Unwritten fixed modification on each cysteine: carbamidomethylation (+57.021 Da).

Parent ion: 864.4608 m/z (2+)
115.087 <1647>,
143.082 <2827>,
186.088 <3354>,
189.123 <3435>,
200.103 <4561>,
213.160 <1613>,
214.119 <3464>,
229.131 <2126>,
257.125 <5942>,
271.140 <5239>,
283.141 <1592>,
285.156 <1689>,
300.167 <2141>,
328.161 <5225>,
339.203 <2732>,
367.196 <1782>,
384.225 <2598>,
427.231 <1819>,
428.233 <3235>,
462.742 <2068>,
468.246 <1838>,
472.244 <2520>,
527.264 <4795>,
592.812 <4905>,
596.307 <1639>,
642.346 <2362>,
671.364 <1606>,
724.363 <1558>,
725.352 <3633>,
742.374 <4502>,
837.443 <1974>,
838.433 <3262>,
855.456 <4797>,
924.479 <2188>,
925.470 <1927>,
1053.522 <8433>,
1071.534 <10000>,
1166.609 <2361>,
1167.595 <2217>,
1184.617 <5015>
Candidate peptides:
#1 QAAITQELSEIVGGAAAV | 90%
Calculated monoisotopic mass: 1726.9101 Da; Precursor mass error: -1.8 ppm; Backbone bonds with an ion: 8 of 17; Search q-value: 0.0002; Neutral mass: 1726.907 Da; Order taken from the database: Q1-A2, T5-E7, S9-E10, V12-A16, A17-V18
Identified fragments:
  1071.53 b10
  1053.52 b10-H2O
  257.13 int(GGAA)
  271.14 b3
  1184.62 b11
  855.46 b8
  200.10 b2
  742.37 b7
  725.35 b7-NH3
  214.12 int(VGG)
  189.12 y2
  186.09 int(GGA)
  838.43 b8-NH3
  143.08 int(AA)
  384.23 b4
  472.24 int(ITQE)
  1166.61 b11-H2O
  1167.60 b11-NH3
  924.48 b9-H2O
  837.44 b8-H2O
  925.47 b9-NH3
  468.25 b5-NH3
  367.20 b4-NH3
  285.16 int(VGGA)
  115.09 int(AA-CO)
  596.31 b6-NH3
  213.16 int(IV)
  724.36 b7-H2O

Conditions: Organism: Vibrio cholerae O1 biovar El Tor str. N16961. Recorded for this sample: strain: N16961; material: membrane fraction; fraction: gel band 10. Protease used: trypsin. What were the spectra measured on? Orbitrap Fusion Lumos.